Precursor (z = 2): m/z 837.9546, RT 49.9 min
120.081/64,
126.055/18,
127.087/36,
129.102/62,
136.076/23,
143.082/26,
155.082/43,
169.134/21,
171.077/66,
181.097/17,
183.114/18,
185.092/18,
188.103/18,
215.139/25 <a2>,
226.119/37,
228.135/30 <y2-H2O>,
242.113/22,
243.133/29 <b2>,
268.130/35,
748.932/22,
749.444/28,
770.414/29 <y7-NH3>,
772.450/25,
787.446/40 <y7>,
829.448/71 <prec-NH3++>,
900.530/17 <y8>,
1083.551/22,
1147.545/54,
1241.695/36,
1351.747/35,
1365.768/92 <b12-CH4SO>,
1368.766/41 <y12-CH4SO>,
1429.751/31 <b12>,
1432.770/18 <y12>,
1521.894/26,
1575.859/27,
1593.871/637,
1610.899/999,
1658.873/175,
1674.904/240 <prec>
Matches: {"LETM[Oxidation]RQLGSLQRLN": 0.90}
Mods: oxidation on M4
Theoretical neutral mass: 1673.8883 Da
Matched intensity: 20%
Bond coverage: 4 of 13
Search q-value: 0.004
Protein match: Ameloblastin (AMBN, Q9NP70)
Species: Homo sapiens

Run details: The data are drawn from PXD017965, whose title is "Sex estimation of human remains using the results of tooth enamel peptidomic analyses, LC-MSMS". Sample source (organism): Homo sapiens. Recorded for this sample: material: tooth enamel (archaeological remains). No digest: the peptides were measured without adding a protease. Tandem mass spectra were obtained on Q Exactive.